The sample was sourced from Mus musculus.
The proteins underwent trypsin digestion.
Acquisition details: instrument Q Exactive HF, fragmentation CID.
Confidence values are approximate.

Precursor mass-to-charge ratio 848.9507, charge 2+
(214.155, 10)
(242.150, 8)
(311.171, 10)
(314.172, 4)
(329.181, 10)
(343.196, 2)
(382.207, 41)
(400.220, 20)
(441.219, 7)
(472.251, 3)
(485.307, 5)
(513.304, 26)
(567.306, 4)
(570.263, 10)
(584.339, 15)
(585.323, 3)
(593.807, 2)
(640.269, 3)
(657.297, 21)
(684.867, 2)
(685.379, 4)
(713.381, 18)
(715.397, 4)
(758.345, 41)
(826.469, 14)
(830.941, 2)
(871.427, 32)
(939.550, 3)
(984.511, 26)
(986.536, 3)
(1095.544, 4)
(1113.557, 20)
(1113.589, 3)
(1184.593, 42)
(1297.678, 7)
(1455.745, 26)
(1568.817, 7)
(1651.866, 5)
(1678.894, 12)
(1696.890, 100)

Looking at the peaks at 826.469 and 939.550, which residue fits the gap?
The observed gap, 113.081, agrees with the residue mass of leucine or isoleucine (L/I), 113.084.

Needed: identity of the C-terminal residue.
R = arginine.

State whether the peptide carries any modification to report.
Yep: carbamidomethylation on the N-terminus.

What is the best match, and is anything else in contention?
(+57.02)-ALSAIAELLTSEHER, good, 90%

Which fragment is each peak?
* 1696.890 = precursor
* 1184.593 = y10
* 382.207 = b4-H2O
* 758.345 = y6
* 871.427 = y7
* 513.304 = b5
* 1455.745 = y13
* 984.511 = y8
* 657.297 = y5
* 1113.557 = y9
* 400.220 = b4
* 713.381 = b7
* 584.339 = b6
* 826.469 = b8
* 570.263 = y4
* 214.155 = a2
* 329.181 = b3
* 311.171 = b3-H2O
* 242.150 = b2
* 441.219 = y3
* 1297.678 = y11
* 1568.817 = y14
* 485.307 = a5
* 1095.544 = y9-H2O
* 314.172 = int(IAE)
* 939.550 = b9
* 640.269 = y5-NH3
* 684.867 = y12++
* 343.196 = int(SAIA)

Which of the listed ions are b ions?
b2, b3, b4, b5, b6, b7, b8 and b9.